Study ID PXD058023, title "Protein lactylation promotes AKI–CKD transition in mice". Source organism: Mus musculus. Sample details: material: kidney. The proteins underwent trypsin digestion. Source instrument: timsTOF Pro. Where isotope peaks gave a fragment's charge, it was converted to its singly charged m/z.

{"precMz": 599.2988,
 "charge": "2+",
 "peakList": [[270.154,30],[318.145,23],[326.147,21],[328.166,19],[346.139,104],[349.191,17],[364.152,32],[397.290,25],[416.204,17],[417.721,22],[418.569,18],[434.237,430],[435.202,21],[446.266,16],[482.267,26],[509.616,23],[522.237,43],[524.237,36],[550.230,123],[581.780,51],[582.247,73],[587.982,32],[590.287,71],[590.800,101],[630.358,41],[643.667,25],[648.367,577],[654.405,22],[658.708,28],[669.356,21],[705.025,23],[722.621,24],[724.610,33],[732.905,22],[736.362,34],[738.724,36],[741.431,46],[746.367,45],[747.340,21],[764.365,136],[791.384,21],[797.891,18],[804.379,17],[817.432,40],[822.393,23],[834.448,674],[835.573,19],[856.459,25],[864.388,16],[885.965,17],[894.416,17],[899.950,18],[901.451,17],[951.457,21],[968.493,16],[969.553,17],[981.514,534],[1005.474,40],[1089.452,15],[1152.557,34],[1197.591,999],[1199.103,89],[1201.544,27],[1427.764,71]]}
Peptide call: DTFWK[+86.0368]GTTR
Chance of being right: 0.90
Molecular formula: C54H80N14O17; Calculated mass: 1196.5826 Da; Share of listed intensity explained: 74%; Bonds covered: 4 of 8; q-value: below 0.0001; Source protein: Scaffold protein ILK (Ilk, O55222); Position in protein: 166-174; Protein's organism: Mus musculus; Observed mass: 1196.583 Da; Residues whose order the peaks leave open: D1-T2, G6-R9
Peak assignments:
b3-H2O	346.139
b3	364.152
y4	434.237
int TFW	435.202
a4	522.237
b4	550.230
precursor-H2O++	590.287
y5-H2O	630.358
y5	648.367
a5	736.362
b5-NH3	747.340
b5	764.365
y6-NH3	817.432
y6	834.448
y7	981.514
b8-H2O	1005.474
precursor	1197.591